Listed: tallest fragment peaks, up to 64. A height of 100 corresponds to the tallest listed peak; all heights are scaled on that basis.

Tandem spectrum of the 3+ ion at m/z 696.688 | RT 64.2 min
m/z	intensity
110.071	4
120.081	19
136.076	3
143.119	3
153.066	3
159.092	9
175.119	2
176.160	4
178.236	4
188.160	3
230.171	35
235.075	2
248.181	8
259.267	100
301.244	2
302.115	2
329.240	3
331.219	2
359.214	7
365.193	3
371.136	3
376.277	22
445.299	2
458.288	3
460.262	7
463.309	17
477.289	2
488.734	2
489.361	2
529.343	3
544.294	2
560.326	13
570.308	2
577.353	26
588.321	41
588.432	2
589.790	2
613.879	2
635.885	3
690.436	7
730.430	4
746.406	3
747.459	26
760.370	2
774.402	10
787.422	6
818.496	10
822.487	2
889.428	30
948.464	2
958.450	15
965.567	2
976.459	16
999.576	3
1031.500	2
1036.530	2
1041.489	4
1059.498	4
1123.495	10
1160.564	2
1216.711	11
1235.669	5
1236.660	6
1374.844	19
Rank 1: (tmt)-ETQWDSM(ox)FAGLNSK(tmt) (confidence 99%)
PTMs: a TMT 6/10/11-plex tag on the N-terminus, oxidation on M7 and a TMT 6/10/11-plex tag on K14; Calculated mass: 2087.0399 Da; Intensity explained: 60%; Bonds covered: 13 of 13; From protein: L-cystine-binding protein TcyA (tcyA, P42199); Measured neutral mass: 2087.042 Da; Residues whose order the peaks leave open: none
Identified fragments: 376.277 = y1, 463.309 = y2, 577.353 = y3, 690.436 = y4, 747.459 = y5, 818.496 = y6, 965.567 = y7, 359.214 = b1, 460.262 = b2, 588.321 = b3, 774.402 = b4, 889.428 = b5, 976.459 = b6, 1123.495 = b7, 445.299 = y2-H2O, 730.430 = y5-NH3, 570.308 = b3-H2O, 958.450 = b6-H2O, 1059.498 = b7-CH4SO, 331.219 = a1, 560.326 = a3, 746.406 = a4, 948.464 = a6, 235.075 = SM(ox) internal, 302.115 = WD internal, 120.081 = F immonium, 159.092 = W immonium, 230.171 = tag ion

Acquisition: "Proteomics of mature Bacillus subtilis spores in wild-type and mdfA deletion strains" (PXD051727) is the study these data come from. Origin (species): Bacillus subtilis PY79. Recorded for this sample: strain: PY79; material: mature spores; extract: high pH reversed-phase peptide fraction; fraction: 4. The proteins had been digested by trypsin. The mass spectrometer used for acquisition was Orbitrap Fusion.